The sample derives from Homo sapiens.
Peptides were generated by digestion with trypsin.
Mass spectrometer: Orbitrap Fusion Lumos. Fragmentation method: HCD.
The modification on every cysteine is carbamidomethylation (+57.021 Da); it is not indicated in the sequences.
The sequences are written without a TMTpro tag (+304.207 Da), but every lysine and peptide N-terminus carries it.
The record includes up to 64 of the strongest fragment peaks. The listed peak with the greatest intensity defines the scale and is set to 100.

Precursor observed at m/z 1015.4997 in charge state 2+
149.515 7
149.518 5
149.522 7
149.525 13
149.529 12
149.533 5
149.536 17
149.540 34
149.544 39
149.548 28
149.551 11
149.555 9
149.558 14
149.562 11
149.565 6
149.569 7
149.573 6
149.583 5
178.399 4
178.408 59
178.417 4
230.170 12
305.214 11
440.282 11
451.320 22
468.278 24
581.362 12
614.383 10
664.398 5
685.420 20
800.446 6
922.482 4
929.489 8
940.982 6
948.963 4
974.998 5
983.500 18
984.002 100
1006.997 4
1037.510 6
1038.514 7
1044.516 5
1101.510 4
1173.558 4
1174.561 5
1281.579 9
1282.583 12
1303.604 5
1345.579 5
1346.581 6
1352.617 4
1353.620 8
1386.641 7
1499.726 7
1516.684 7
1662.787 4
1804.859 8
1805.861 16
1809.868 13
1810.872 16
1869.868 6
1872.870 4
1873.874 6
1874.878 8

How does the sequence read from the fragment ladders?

The 2+ precursor ion, m/z 1015.4997, has neutral mass 2028.985 Da.

Series: y; read from: C-terminus; start: water plus a proton (19.018):
y1 451.320: +432.302 = K(+304.21)
y2 614.383: +163.063 = Y
y3 685.420: +71.037 = A
y4 800.446: +115.026 = D
y5 929.489: +129.043 = E
y6 1044.516: +115.027 = D
y7 1173.558: +129.042 = E
Beyond the last y ion, up to the whole peptide (MH+): 856.43 = a gap that this step does not resolve

b ions read from the N-terminal end; the starting point is a proton (1.007):
b1 468.278: +467.271 = Y with the terminal +304.21
b2 581.362: +113.084 = L/I
b 1101.510: +520.148 = a gap that this step does not resolve
b 1345.579: +244.069 = a gap consistent with D + E, or M(+15.99) + P
Beyond the last b ion, up to the whole peptide (MH+, less water): 666.40 = a gap that this step does not resolve

From b 581.362, y 1173.558 and the neutral mass: 276.08 = a gap consistent with E + M(+15.99)

The steps fix YL<276.08>EDEDAYK, where a mass stands for residues that they leave open. Each L may be isoleucine.

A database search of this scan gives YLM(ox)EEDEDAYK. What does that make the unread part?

276.08: M(ox)E, 276.078 by calculation
The whole peptide comes to 2028.985 Da, against 2028.985 measured.

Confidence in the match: very high, 99%
Peak assignments: 468.278 (b1); 451.320 (y1); 685.420 (y3); 983.500 (p-CH4SO 2+); 1282.583 (b8-CH4SO isotope); 581.362 (b2); 440.282 (a1); 305.214 (tag ion); 614.383 (y2); 1281.579 (b8-CH4SO); 929.489 (y5); 1038.514 (b6-CH4SO isotope); 1346.581 (b8 isotope); 1037.510 (b6-CH4SO); 800.446 (y4); 664.398 (b3-CH4SO); 1345.579 (b8); 1044.516 (y6); 1174.561 (y7 isotope); 1173.558 (y7); 1352.617 (b9-CH4SO); 1101.510 (b6); 922.482 (b5-CH4SO)